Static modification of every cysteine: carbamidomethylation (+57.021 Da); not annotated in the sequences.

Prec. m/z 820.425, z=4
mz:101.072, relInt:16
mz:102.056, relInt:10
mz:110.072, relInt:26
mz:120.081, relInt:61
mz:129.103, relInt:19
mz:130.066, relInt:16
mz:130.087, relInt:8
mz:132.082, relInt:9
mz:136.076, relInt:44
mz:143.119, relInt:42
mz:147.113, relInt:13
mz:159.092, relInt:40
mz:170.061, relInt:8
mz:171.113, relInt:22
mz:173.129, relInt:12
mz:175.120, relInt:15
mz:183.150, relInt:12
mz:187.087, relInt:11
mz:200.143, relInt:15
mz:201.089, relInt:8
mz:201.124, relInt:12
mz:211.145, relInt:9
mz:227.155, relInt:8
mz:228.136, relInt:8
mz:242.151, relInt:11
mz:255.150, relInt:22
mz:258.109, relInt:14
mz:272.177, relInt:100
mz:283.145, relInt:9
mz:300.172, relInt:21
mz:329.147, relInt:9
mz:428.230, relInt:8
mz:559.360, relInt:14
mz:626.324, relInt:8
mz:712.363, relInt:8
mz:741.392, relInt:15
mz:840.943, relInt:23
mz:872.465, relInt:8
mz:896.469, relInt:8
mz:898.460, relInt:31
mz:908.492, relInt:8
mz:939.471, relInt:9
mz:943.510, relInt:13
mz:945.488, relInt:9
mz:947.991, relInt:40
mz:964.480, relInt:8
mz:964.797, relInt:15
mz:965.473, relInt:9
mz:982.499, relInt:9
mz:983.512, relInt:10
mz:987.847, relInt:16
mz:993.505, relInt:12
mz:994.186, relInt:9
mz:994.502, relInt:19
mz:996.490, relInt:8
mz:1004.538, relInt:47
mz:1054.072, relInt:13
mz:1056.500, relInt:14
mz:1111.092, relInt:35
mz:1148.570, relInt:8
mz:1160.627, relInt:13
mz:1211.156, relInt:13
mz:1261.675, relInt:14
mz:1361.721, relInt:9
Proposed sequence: WIQEAETTVNVLVDASHRENALQDSILAR (99%)
Mods: none
Formula: C141H228N42O48
Species: Homo sapiens
Precursor neutral mass: 3277.671 Da
Order not shown by the fragments: W1-I2, A5-E6, A15-D24, S25-A28
Peak identities: a2 = 272.177; y18++ = 1004.538; y17++ = 947.991; W immonium = 159.092; y20++ = 1111.092; y16++ = 898.460; H immonium = 110.072; y15++ = 840.943; b2 = 300.172; Q immonium = 101.072; y1 = 175.120; y23++ = 1261.675; y5 = 559.360; int QE = 258.109; y22++ = 1211.156; y19++ = 1054.072; y21++ = 1160.627; int TV = 201.124; int TV-CO = 173.129; int IQ = 242.151; E immonium = 102.056; y25++ = 1361.721; int QEA = 329.147; int EA = 201.089; b3 = 428.230

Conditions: This sample is of Homo sapiens origin. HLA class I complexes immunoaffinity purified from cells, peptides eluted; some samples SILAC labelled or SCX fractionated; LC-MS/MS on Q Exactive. Sample details: material: cells; extract: HLA class I bound peptides (immunoprecipitation); fraction: SCX fraction 3. Tandem mass spectra were obtained by HCD.